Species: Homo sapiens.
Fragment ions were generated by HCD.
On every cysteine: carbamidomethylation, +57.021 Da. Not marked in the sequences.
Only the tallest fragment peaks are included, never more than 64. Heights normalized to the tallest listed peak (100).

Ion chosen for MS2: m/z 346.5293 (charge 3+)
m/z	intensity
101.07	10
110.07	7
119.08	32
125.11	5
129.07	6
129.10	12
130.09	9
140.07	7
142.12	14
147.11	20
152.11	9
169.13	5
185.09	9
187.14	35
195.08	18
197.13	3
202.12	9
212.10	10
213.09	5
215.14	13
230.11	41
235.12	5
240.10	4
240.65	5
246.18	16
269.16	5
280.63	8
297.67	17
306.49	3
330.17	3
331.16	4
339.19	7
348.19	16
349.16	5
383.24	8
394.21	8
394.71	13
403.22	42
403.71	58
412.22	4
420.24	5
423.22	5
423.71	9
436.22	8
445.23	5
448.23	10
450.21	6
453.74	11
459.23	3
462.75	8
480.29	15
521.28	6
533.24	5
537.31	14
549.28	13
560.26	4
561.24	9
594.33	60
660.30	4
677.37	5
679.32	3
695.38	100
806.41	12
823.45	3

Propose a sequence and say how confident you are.
* LTQTGGPHVK (confidence 0.99)

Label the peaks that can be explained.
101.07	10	imm. Q
110.07	7	imm. H
119.08	32	?
125.11	5	?
129.07	6	?
129.10	12	y1-H2O
130.09	9	y1-NH3
140.07	7	?
142.12	14	?
147.11	20	y1
152.11	9	?
169.13	5	?
185.09	9	?
187.14	35	a2
195.08	18	?
197.13	3	b2-H2O
202.12	9	internal TQ-CO
212.10	10	internal GGP
213.09	5	?
215.14	13	b2
230.11	41	internal TQ
235.12	5	internal PH
240.10	4	?
240.65	5	y4(2+)
246.18	16	y2
269.16	5	?
280.63	8	?
297.67	17	y6(2+)
306.49	3	?
330.17	3	?
331.16	4	internal TQT
339.19	7	y7-H2O(2+)
348.19	16	y7(2+)
349.16	5	internal GGPH
383.24	8	y3
394.21	8	?
394.71	13	?
403.22	42	y8-H2O(2+)
403.71	58	y8-NH3(2+)
412.22	4	y8(2+)
420.24	5	?
423.22	5	?
423.71	9	?
436.22	8	?
445.23	5	?
448.23	10	?
450.21	6	?
453.74	11	y9-H2O(2+)
459.23	3	?
462.75	8	y9(2+)
480.29	15	y4
521.28	6	?
533.24	5	?
537.31	14	y5
549.28	13	?
560.26	4	?
561.24	9	?
594.33	60	y6
660.30	4	?
677.37	5	y7-H2O
679.32	3	?
695.38	100	y7
806.41	12	y8-NH3
823.45	3	?

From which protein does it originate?
Filamin-A (FLNA, P21333), residues 1285 to 1294.

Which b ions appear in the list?
b2.

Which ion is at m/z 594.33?
m/z 594.33 is identified as y6, representing the last 6 residues (GGPHVK), charge 1+.

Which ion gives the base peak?
The identity of the m/z 695.38 peak is y7: the last 7 residues (TGGPHVK), charge 1+.